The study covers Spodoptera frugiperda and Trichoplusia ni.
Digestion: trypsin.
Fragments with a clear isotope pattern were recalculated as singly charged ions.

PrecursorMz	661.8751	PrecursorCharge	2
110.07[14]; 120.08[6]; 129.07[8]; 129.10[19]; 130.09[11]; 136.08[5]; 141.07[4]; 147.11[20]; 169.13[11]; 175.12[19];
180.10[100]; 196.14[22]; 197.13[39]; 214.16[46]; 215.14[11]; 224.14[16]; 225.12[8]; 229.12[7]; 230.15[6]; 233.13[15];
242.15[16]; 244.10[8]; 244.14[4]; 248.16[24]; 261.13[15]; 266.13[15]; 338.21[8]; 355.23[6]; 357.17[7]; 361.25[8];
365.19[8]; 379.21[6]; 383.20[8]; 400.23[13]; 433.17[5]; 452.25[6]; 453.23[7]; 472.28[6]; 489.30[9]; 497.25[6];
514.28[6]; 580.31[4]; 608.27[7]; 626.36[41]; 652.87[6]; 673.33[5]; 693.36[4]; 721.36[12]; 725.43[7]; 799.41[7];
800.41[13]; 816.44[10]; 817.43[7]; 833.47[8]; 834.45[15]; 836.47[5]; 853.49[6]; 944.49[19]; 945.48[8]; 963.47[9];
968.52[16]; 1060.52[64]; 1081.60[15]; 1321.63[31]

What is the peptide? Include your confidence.
QLLDQVHQITK (firm, 99%)

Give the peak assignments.
110.07 Imm-H, 129.10 y1-H2O, 130.09 y1-NH3, 147.11 y1, 197.13 int. IT-H2O, 214.16 a2, 215.14 int. IT, 224.14 b2-H2O, 225.12 b2-NH3, 229.12 int. LD, 230.15 y2-H2O, 242.15 b2, 248.16 y2, 266.13 int. HQ, 338.21 b3-NH3, 355.23 b3, 357.17 int. LDQ, 361.25 y3, 365.19 int. QVH, 379.21 int. HQI, 452.25 b4-H2O, 453.23 b4-NH3, 472.28 y4-NH3, 489.30 y4, 580.31 b5-H2O, 626.36 y5, 652.87 precursor-H2O++, 725.43 y6, 816.44 b7-H2O, 817.43 b7-NH3, 834.45 b7, 836.47 y7-NH3, 853.49 y7, 944.49 b8-H2O, 945.48 b8-NH3, 968.52 y8, 1081.60 y9

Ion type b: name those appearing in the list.
b2, b3 and b7.

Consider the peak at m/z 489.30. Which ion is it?
At m/z 489.30: y4, corresponding to the last 4 residues (QITK), charge 1+.

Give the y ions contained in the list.
y1, y2, y3, y4, y5, y6, y7, y8 and y9.